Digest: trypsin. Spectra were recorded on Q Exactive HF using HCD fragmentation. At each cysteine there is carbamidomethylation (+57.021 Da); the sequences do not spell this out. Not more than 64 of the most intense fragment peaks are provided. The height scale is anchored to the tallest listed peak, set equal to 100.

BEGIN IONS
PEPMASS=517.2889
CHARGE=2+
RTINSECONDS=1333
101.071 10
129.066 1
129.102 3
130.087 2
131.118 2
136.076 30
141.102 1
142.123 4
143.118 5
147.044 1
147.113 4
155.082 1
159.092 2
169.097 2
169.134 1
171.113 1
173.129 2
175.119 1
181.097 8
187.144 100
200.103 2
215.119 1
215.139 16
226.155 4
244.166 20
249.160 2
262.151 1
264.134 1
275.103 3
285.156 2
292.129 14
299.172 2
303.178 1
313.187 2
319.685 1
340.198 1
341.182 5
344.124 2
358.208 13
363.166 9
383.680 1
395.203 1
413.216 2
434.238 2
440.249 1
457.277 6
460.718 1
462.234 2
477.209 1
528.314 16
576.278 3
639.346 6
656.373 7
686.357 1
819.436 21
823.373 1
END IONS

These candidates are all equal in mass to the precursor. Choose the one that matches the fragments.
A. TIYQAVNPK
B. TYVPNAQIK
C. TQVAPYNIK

Which one? A, TIYQAVNPK.

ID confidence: 99%
Annotated peaks: {"101.071": "imm. Q", "129.102": "y1-H2O", "130.087": "y1-NH3", "136.076": "imm. Y", "143.118": "int. AV-CO", "147.113": "y1", "171.113": "int. AV", "187.144": "a2", "200.103": "int. QA", "215.139": "b2", "226.155": "y2-H2O", "244.166": "y2", "264.134": "int. YQ-CO", "285.156": "int. AVN", "292.129": "int. YQ", "299.172": "int. QAV", "340.198": "y3-H2O", "341.182": "y3-NH3", "358.208": "y3", "363.166": "int. YQA", "413.216": "int. QAVN", "440.249": "y4-NH3", "457.277": "y4", "462.234": "int. YQAV", "528.314": "y5", "639.346": "y6-NH3", "656.373": "y6", "819.436": "y7"}